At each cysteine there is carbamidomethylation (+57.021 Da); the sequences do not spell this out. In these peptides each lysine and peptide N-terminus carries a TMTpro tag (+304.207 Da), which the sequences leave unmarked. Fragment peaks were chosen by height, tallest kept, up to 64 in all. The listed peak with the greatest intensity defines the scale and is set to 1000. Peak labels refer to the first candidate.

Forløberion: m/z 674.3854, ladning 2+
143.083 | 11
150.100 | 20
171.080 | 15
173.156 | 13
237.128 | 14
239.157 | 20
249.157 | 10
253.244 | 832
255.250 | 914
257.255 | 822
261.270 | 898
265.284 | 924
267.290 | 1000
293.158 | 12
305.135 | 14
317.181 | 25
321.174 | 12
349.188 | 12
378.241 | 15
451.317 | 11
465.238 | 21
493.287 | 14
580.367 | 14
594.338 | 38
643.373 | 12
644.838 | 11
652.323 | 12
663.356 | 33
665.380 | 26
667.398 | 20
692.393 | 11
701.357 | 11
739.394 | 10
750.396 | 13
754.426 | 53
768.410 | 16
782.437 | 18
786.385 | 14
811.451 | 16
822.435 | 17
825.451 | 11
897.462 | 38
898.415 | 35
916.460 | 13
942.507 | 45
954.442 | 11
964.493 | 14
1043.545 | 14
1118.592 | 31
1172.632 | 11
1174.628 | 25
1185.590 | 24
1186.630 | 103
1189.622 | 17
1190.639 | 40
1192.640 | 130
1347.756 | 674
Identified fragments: y(1) +K (451.317), y(2) +E (580.367), y(3) +S (667.398), y(4) +S (754.426), y(6) +ST (942.507), b(2) +TS (493.287), b(3) +T (594.338), b(5) +SS (768.410), b(6) +E (897.462), b(4)-H2O (663.356), b(5)-H2O (750.396), parent-H2O²⁺ (665.380), parent (1347.756)
Candidate: TSTSSEK - good
PTMs: only the fixed ones
Elemental formula: C44[13C]14H100N10[15N]4O21
Bond coverage: 6 of 6
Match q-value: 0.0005
Protein: RNA helicase (LOC100766941, G3IG25)
Residues: 40-46
Neutral mass: 1346.756 Da
Residues whose order the peaks leave open: none

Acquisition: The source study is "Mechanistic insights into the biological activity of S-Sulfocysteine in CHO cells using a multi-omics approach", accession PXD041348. Species sampled: Cricetulus griseus. Experimental condition: run type: fraction series; strain: CHO-K1 GS; material: cells; extract: tryptic peptides, high pH reversed-phase fraction; fraction: fraction 2. The digestion used trypsin. Instrument = timsTOF Pro.